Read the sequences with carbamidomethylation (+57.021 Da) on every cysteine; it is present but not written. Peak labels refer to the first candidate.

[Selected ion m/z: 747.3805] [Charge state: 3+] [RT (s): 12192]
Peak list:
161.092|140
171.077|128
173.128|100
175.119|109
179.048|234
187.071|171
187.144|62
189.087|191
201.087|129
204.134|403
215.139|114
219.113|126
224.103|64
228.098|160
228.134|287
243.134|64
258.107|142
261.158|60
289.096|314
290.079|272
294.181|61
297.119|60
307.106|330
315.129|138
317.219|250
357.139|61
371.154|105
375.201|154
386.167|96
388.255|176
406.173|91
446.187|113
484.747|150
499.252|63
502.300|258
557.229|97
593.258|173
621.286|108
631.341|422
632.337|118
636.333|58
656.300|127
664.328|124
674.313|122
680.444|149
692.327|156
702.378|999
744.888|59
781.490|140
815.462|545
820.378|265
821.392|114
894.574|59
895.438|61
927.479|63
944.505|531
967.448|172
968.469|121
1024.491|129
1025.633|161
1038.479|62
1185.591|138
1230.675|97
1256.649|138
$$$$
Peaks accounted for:
- y2+ +GK, 204.134
- y3+ +L, 317.219
- y4+ +A, 388.255
- y5+ +N, 502.300
- y6+ +E, 631.341
- y7+ +A, 702.378
- y8+ +I, 815.462
- y9+ +E, 944.505
- b2+ +ST, 189.087
- b5+ +GEA, 446.187
- b6+ +F, 593.258
- b7+ +V, 692.327
- b8+ +Q, 820.378
- b9+ +F, 967.448
- b10+ +A, 1038.479
- y9-NH3+, 927.479
- y12-NH3+, 1256.649
- b2-H2O+, 171.077
- b3-H2O+, 228.098
- b4-H2O+, 357.139
- b7-H2O+, 674.313
- a2+, 161.092
- a7+, 664.328
- int. GE, 187.071
- int. EA, 201.087
- int. EI-CO, 215.139
- int. AF, 219.113
- int. VQ, 228.134
- int. EI, 243.134
- int. GEA, 258.107
- int. AEN-H2O, 297.119
- int. AEN, 315.129
- int. FVQ, 375.201
- int. AENA, 386.167
Rank 1: STGEAFVQFASK(carb)EIAENALGK
P(correct): 99%
Precursor mass error: +3.4 ppm
Share of listed intensity explained: 66%
Cleavages seen: 15 of 20
Taxon: Homo sapiens
Order not fixed by the main ion series: S1-T2, G3-A5, S11-K12, G20-K21

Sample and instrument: Biological source: Homo sapiens. Digestion was done with trypsin. Ions fragmented via HCD.